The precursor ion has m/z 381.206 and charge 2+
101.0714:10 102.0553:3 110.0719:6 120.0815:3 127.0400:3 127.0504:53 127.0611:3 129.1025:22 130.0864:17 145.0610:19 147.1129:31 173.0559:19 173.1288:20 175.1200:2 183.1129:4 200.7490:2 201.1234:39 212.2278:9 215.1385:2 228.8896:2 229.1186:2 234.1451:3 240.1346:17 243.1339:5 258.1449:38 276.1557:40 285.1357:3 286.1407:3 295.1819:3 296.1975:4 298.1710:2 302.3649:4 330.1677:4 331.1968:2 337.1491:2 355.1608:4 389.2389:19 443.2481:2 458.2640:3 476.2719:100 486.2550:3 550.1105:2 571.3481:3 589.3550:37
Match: GDISIEK
Reliability: 0.99
Other candidates: -
Modified residues: none
Calculated monoisotopic mass: 760.3967 Da
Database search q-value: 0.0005
Measured neutral mass: 760.397 Da
Order not fixed by the main ion series: G1-D2
Marked peaks: imm(E) 102.0553, y1-H2O 129.1025, y1-NH3 130.0864, a2 145.0610, y1 147.1129, b2 173.0559, internal IS-CO 173.1288, internal IS-H2O 183.1129, internal IS 201.1234, internal IE-CO 215.1385, internal DI 229.1186, internal IE 243.1339, a3 258.1449, y2 276.1557, b3 286.1407, y5++ 295.1819, internal SIE 330.1677, b4-H2O 355.1608, y3 389.2389, internal ISIE 443.2481, y4-H2O 458.2640, y4 476.2719, b5 486.2550, y5-H2O 571.3481, y5 589.3550

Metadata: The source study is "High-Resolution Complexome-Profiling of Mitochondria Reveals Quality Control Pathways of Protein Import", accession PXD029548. Taxonomy: Saccharomyces cerevisiae. Mitochondria (1 mg) isolated by differential centrifugation, solubilised in 1% digitonin, separated by blue native gradient PAGE, cryo-sliced (300 µm); slices digested and analysed by LC-MS/MS on an Orbitrap Exploris 480. Protein cleavage by trypsin. Measurements were performed with Orbitrap Exploris 480 as the instrument.